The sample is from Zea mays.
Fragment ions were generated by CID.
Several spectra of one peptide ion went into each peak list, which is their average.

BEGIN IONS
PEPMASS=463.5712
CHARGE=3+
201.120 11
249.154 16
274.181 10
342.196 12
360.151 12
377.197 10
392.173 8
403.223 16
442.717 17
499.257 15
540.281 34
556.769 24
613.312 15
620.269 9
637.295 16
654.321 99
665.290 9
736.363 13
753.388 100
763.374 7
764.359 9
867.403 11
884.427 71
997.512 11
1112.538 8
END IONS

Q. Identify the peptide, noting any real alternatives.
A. YLDLMVNHEVR
Confidence in the match: very strong, 99%

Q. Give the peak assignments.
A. y2 +VR (274.181) | y3 +E (403.223) | y4 +H (540.281) | y5 +N (654.321) | y6 +V (753.388) | y6²⁺ (377.197) | y7 +M (884.427) | y7²⁺ (442.717) | y8 +L (997.512) | y8²⁺ (499.257) | y9 +D (1112.538) | y9²⁺ (556.769) | y10²⁺ +L (613.312) | b3 +YLD (392.173) | y5-NH3 (637.295) | y6-NH3 (736.363) | y7-NH3 (867.403) | a2 (249.154) | LDL internal (342.196) | DLM internal (360.151)

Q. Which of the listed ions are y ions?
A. y2, y3, y4, y5, y6, y7, y8, y9 and y10.

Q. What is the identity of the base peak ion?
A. The annotation at m/z 753.388 is y6, which stands for the last 6 residues (VNHEVR), charge 1+.